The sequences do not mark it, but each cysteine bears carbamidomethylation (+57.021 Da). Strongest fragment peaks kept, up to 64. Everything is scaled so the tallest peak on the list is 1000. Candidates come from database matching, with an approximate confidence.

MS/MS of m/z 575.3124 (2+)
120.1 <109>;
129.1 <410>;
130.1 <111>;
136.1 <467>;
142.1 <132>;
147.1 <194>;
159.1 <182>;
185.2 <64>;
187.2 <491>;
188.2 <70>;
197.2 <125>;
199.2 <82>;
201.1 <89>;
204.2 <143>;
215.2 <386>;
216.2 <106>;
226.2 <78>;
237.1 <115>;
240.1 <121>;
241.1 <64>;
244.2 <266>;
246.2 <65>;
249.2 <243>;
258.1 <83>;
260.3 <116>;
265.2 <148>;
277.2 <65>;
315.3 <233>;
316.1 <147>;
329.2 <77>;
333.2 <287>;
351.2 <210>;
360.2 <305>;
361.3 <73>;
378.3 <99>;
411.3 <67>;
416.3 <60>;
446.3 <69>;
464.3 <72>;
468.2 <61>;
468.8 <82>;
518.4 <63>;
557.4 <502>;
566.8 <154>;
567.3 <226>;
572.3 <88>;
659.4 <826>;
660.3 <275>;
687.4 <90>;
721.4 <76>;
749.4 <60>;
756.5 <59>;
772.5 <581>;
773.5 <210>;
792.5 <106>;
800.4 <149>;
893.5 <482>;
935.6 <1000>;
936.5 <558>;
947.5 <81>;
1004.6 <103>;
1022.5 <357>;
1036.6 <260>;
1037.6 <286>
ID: ITYISQEAPK (confident)
Molecular formula: C52H84N12O17 | Error: +2.2 ppm | Matched intensity: 54% | Bond coverage: 8 of 9 | Source protein: Glucose-1-phosphate thymidyltransferase (Nmar_0124, A9A1Q3) | Protein's organism: Nitrosopumilus maritimus | Precursor neutral mass: 1148.610 Da | Order not fixed by the main ion series: Q6-E7
Peak annotations:
- y8+, 935.6
- y6+, 659.4
- y7+, 772.5
- y8+ 13C, 936.5
- a2+, 187.2
- Y immonium, 136.1
- y1-H2O+, 129.1
- b2+, 215.2
- b3-H2O+, 360.2
- y6+ 13C, 660.3
- y2+, 244.2
- y9+, 1036.6
- y3+, 315.3
- y7+ 13C, 773.5
- y1+, 147.1
- b2-H2O+, 197.2
- b3+, 378.3
- y5+, 572.3
- y2-H2O+, 226.2
- b3-H2O+ 13C, 361.3
- y8++, 468.2

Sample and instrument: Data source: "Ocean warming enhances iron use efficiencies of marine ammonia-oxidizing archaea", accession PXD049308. Sample organism: Nitrosopumilus maritimus SCM1. Recorded for this sample: strain: SCM1; material: whole cells; medium: trace metal clean medium with 1 mM ammonia. The sample was digested using trypsin. These spectra were measured on Orbitrap Fusion. MS2 resolution: low (0.5 m/z tolerance).